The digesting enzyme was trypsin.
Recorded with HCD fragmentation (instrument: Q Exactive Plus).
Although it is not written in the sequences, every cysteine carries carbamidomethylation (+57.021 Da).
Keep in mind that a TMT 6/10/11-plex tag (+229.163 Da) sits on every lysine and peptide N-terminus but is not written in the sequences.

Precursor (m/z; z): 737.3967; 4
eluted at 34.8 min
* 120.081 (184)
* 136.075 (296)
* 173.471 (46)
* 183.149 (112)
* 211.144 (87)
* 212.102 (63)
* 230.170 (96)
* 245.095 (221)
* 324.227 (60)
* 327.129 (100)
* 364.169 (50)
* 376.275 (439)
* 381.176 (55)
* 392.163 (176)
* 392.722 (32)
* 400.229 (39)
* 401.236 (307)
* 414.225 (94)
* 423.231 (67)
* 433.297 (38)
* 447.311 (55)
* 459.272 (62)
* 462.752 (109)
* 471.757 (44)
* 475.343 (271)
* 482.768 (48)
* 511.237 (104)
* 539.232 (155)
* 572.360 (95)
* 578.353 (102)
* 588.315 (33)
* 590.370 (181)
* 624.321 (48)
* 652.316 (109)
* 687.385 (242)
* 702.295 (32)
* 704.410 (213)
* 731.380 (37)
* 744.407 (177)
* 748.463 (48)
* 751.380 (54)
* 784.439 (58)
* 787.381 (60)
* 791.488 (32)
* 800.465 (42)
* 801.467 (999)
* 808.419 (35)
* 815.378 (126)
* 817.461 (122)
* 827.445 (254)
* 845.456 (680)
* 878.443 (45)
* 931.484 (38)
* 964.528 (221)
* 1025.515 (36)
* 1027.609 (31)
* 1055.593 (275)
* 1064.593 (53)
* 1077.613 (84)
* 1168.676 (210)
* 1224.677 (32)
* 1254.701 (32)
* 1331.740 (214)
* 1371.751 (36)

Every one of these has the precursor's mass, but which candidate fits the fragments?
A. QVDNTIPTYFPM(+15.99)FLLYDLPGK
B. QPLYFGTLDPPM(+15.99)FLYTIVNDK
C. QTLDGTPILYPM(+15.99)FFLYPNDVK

Choice C, QTLDGTPILYPM(+15.99)FFLYPNDVK.

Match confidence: confident, 99%
Assignments: y1 376.275, y2 475.343, y3 590.370, y4 704.410, y5 801.467, y5²⁺ 401.236, y6 964.528, y6²⁺ 482.768, y7 1077.613, y8 1224.677, y9 1371.751, y11²⁺ 808.419, b2 459.272, b3 572.360, b4 687.385, b5 744.407, b6 845.456, b8 1055.593, b9 1168.676, b10 1331.740, y5-NH3 784.439, y5-NH3²⁺ 392.722, y10-NH3²⁺ 751.380, b6-H2O 827.445, a6 817.461, int(PI-CO) 183.149, int(PI) 211.144, int(PN) 212.102, int(PM(+15.99)) 245.095, int(PIL) 324.227, int(PND) 327.129, int(PM(+15.99)F) 392.163, int(PM(+15.99)FF) 539.232, int(PM(+15.99)FFL) 652.316, int(PILYPM(+15.99)) 731.380, int(PM(+15.99)FFLY) 815.378, Imm-F 120.081, Imm-Y 136.075, cleaved tag 230.170
Probable co-eluting peptide: ITFLSWSPDDAGIMAK, charge 3, m/z 737.40; its peaks: y2 447.311, y3 578.353, y5 748.463, b5 791.488, b7 1064.593